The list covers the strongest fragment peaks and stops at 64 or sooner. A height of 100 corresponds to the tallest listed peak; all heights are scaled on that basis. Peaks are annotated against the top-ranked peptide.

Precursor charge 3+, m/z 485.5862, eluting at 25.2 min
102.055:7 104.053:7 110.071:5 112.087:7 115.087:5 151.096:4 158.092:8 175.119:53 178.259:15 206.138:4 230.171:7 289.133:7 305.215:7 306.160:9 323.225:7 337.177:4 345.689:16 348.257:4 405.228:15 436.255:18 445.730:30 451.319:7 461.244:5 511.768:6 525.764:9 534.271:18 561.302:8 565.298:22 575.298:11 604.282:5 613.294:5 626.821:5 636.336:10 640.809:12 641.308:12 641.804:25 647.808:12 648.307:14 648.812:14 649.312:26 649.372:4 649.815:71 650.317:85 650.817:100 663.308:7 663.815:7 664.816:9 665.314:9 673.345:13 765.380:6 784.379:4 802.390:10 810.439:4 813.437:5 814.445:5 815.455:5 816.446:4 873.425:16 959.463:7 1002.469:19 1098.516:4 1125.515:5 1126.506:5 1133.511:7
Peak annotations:
175.119: y1 +R
306.160: y2 +M
405.228: y3 +V
534.271: y4 +E
345.689: y5^2 +R
445.730: y7^2 +AE
436.255: b1 +(tmtpro)-M
565.298: b2 +E
636.336: b3 +A
765.380: b4 +E
461.244: b5^2 +R
525.764: b6^2 +E
575.298: b7^2 +V
158.092: y1-17
289.133: y2-17
673.345: y5-17
337.177: y5-17^2
802.390: y6-17
873.425: y7-17
1002.469: y8-17
102.055: imm E
104.053: imm M
112.087: imm R-17
305.215: tag ion
First choice: (tmtpro)-MEAEREVMR - secure
Modifications: a TMTpro tag on the N-terminus; Elemental formula: C53[13C]7H104N16[15N]2O19S2; Calculated monoisotopic mass: 1453.7342 Da; Error: +1.8 ppm; Share of listed intensity explained: 37%; From protein: Complexin-1 (Cplx1, P63040); Protein's organism: Mus musculus

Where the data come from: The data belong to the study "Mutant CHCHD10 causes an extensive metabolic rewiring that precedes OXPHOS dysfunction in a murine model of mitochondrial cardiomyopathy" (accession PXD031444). This sample is of Mus musculus origin. Recorded for this sample: material: heart. The proteins underwent trypsin digestion. MS2 spectra: HCD, acquired on Orbitrap Fusion Lumos.